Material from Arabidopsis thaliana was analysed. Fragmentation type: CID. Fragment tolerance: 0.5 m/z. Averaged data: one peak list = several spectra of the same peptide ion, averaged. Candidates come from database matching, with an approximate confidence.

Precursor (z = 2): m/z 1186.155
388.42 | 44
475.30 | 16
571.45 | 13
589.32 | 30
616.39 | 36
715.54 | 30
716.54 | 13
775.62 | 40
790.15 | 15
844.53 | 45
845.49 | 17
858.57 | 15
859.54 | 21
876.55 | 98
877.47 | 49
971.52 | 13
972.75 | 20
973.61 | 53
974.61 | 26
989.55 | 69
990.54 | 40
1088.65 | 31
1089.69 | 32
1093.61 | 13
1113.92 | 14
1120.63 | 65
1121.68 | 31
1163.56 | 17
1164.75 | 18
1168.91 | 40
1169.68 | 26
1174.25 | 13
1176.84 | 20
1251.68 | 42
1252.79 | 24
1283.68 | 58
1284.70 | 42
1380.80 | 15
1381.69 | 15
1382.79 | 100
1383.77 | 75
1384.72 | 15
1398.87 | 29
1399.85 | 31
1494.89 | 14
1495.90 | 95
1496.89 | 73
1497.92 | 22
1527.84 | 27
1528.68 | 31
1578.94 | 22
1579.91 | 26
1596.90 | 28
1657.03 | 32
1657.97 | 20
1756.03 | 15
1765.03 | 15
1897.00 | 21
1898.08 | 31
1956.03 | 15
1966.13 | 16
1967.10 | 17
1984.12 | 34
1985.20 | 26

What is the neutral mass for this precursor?
(m/z − 1.00728) × 2 = 2370.295 Da.

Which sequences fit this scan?
[iTRAQ4plex]-K[iTRAQ4plex]AQVEEFYVITWNSPK[iTRAQ4plex] (confidence 99%)

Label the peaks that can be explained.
{"y2": 388.42, "y3": 475.30, "y4": 589.32, "y5": 775.62, "y6": 876.55, "y7": 989.55, "y8": 1088.65, "y9": 1251.68, "y10": 1398.87, "y11": 1527.84, "y12": 1657.03, "y13": 1756.03, "b3": 616.39, "b4": 715.54, "b5": 844.53, "b6": 973.61, "b7": 1120.63, "b8": 1283.68, "b9": 1382.79, "b10": 1495.90, "b11": 1596.90, "b13": 1897.00, "b14": 1984.12, "y4-H2O": 571.45, "y6-H2O": 858.57, "y6-NH3": 859.54, "y7-H2O": 971.52, "y10-H2O": 1380.80, "b11-H2O": 1578.94, "b11-NH3": 1579.91, "b12-H2O": 1765.03, "b14-H2O": 1966.13, "b4 13C": 716.54, "b5 13C": 845.49, "y6 13C": 877.47, "b6 13C": 974.61, "y7 13C": 990.54, "b7 13C": 1121.68, "y9 13C": 1252.79, "b8 13C": 1284.70, "y10-H2O 13C": 1381.69, "b9 13C": 1383.77, "y10 13C": 1399.85, "b10 13C": 1496.89, "y11 13C": 1528.68, "y12 13C": 1657.97, "b14-H2O 13C": 1967.10, "b14 13C": 1985.20}